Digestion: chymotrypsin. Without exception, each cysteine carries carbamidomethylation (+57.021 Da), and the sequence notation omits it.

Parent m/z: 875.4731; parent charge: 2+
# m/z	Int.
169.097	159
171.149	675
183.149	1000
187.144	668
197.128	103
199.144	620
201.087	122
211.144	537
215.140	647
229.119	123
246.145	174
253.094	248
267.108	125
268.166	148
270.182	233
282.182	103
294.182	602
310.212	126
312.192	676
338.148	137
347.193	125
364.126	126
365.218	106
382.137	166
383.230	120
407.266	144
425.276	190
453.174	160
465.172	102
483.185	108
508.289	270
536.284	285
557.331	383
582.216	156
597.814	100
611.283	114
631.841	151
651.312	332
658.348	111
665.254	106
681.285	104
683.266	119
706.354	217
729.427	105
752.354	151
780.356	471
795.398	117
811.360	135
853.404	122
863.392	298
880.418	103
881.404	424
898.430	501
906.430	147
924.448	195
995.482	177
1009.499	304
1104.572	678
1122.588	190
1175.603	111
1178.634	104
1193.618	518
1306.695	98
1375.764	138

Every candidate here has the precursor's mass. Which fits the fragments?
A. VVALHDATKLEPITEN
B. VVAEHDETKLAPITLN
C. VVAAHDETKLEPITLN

B, namely VVAEHDETKLAPITLN. Matching b and y ions: 2 for A, 12 for B and 6 for C.

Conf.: 0.99
Peak identities:
b10-H2O	1104.572
int. PIT	312.192
a2	171.149
b2	199.144
int. PIT-H2O	294.182
b11	1193.618
b7	780.356
b8	881.404
y5	557.331
b6	651.312
b9	1009.499
b8-H2O	863.392
b5	536.284
a5	508.289
b3	270.182
int. PITL	425.276
b10	1122.588
y2	246.145
int. EHD	382.137
int. AEHD	453.174
a7	752.354
int. AEH	338.148
int. EHD-H2O	364.126
y3	347.193
y2-NH3	229.119
a8	853.404
int. APIT	383.230
b11-H2O	1175.603
int. HDET	483.185
int. LAP	282.182